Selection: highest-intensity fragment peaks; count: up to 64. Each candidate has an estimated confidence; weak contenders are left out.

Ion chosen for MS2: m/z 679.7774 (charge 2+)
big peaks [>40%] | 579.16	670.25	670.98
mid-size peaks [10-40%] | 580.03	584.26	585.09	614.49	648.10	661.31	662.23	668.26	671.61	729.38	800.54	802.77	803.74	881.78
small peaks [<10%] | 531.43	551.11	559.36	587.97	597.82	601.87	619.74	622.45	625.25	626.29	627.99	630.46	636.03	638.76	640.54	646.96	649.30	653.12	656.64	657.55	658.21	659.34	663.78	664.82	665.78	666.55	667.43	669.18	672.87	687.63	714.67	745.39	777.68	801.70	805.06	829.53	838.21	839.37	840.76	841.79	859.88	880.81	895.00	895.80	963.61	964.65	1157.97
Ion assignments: y4 (614.49), y5 (729.38), y6 (800.54), y7 (963.61), b4 (559.36), b5 (630.46), b6 (745.39), a4 (531.43), p-H2O^2 (670.98), y6 M+1 (801.70), y7 M+1 (964.65)
Peptide: (pyro)-QM(ox)HYADFYER (highly likely, 90%)
PTMs: cyclisation to pyroglutamate on the N-terminus and oxidation on M2
Elemental formula: C61H79N15O19S
Calculated mass: 1357.5397 Da
Mass error: +0.4 ppm
Intensity explained: 18%
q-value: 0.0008
Neutral mass: 1357.540 Da

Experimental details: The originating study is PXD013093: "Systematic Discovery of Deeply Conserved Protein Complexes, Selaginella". Sampled organism(s): Selaginella moellendorffii. Sample conditions: run type: fraction series; material: green tissue; extract: native protein extract, size exclusion chromatography; fraction: SEC fraction 23. The digestion used trypsin. Source instrument: Orbitrap Fusion Lumos. MS2 resolution: low (0.5 m/z tolerance).